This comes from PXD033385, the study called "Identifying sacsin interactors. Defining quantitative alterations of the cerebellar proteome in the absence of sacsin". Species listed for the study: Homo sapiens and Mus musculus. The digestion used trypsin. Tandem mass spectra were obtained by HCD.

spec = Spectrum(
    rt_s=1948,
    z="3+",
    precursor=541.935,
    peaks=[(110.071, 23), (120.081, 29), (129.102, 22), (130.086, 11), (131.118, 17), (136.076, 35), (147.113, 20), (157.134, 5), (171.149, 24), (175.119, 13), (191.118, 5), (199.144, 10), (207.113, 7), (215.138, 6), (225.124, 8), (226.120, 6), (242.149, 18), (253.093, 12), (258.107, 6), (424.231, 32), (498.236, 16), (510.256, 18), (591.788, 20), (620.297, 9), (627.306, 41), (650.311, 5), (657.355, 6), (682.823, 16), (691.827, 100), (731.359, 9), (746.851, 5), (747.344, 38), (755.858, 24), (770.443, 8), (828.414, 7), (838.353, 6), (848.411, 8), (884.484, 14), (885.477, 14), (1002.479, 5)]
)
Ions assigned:
y1 +R 175.119
y7^2 424.231
y9^2 +GD 510.256
y10^2 +Y 591.788
y11^2 +A 627.306
y12^2 +E 691.827
y13^2 +Q 755.858
b2 +IQ 242.149
y6-17 731.359
y9-17 1002.479
y12-18^2 682.823
y13-18^2 746.851
y13-17^2 747.344
b2-17 225.124
QE internal 258.107
imm. Y 136.076
Peptide candidates:
1) IQEAYGDVSGLC[Carbamidomethyl]RR (0.99)
Calculated mass: 1622.7835 Da; Cleavages seen: 7 of 13; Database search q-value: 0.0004; Observed mass: 1622.783 Da; Order taken from the database: G6-D7, V8-R13